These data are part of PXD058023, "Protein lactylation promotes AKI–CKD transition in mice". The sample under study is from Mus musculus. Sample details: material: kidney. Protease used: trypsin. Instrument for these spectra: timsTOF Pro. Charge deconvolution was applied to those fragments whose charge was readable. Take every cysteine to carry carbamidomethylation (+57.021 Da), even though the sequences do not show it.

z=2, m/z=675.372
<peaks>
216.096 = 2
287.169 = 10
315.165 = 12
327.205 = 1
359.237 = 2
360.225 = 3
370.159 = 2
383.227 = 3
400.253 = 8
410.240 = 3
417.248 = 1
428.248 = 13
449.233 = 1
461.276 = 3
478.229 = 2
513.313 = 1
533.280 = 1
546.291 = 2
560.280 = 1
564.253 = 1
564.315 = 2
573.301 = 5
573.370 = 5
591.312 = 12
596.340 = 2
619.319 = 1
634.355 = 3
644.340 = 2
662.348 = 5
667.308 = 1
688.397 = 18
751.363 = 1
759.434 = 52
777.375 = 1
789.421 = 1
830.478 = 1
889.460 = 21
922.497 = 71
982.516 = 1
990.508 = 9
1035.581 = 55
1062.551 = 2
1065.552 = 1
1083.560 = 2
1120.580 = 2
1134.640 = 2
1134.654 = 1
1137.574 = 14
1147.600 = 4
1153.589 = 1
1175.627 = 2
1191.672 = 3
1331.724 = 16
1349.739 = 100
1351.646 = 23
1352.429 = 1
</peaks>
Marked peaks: y3+ +ALR 359.237, y4+ +K[+86.0368] 573.370, y5+ +D 688.397, y6+ +A 759.434, y7+ +Y 922.497, y8+ +L 1035.581, y9+ +V 1134.654, y10+ +G 1191.672, y10++ 596.340, b3+ +TGG 216.096, b4+ +V 315.165, b5+ +L 428.248, b6+ +Y 591.312, b7+ +A 662.348, b8+ +D 777.375, b10+ +K[+86.0368]A 1062.551, b11+ +L 1175.627, b5-H2O+ 410.240, b6-H2O+ 573.301, b7-H2O+ 644.340, a4+ 287.169, a5+ 400.253, a7+ 634.355, prec+ 1349.739
Top hit: TGGVLYADK[+86.0368]ALR 0.90
Modifications: hydroxyisobutyrylation on K9
Elemental formula: C60H100N16O19
Protein match: Peroxisomal sarcosine oxidase (Pipox, Q9D826)
Taxon: Mus musculus
Precursor neutral mass: 1348.729 Da
Residues whose order the peaks leave open: T1-G2